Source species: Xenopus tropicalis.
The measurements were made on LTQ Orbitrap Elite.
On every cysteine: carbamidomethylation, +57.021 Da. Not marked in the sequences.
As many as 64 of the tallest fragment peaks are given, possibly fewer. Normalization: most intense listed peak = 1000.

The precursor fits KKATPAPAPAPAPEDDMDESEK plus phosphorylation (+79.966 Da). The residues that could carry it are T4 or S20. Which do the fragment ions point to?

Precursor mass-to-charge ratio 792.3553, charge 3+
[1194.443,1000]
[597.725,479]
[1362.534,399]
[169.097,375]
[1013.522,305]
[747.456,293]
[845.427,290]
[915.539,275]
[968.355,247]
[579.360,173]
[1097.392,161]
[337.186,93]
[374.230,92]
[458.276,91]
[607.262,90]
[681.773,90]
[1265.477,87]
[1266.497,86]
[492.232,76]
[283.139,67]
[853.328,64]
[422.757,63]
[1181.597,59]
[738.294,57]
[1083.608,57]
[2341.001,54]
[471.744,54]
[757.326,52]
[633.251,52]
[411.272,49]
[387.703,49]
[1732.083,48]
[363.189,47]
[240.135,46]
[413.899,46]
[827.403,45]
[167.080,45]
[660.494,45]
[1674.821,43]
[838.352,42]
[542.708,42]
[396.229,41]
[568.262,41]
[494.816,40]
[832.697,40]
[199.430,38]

The assignment to T4 agrees with y10 2+ at 597.725, y10 at 1194.443 and y12 at 1362.534, while the assignment to S20 does not. Position of the modification: T4. Written out: KKAT(+79.97)PAPAPAPAPEDDMDESEK.

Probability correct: 99%
Annotation: 169.097 internal PA | 240.135 internal APA | 337.186 internal PAPA | 363.189 y3 | 374.230 b8-H3PO4 2+ | 387.703 b7 2+ | 411.272 b4-H3PO4 | 422.757 b9-H3PO4 2+ | 458.276 b10-H3PO4 2+ | 471.744 b9 2+ | 492.232 y4 | 579.360 b6-H3PO4 | 597.725 y10 2+ | 607.262 y5 | 633.251 y11 2+ | 681.773 y12 2+ | 738.294 y6 | 747.456 b8-H3PO4 | 827.403 b8-H2O | 845.427 b8 | 853.328 y7 | 915.539 b10-H3PO4 | 968.355 y8 | 1013.522 b10 | 1083.608 b12-H3PO4 | 1097.392 y9 | 1181.597 b12 | 1194.443 y10 | 1265.477 y11 | 1266.497 y11 13C | 1362.534 y12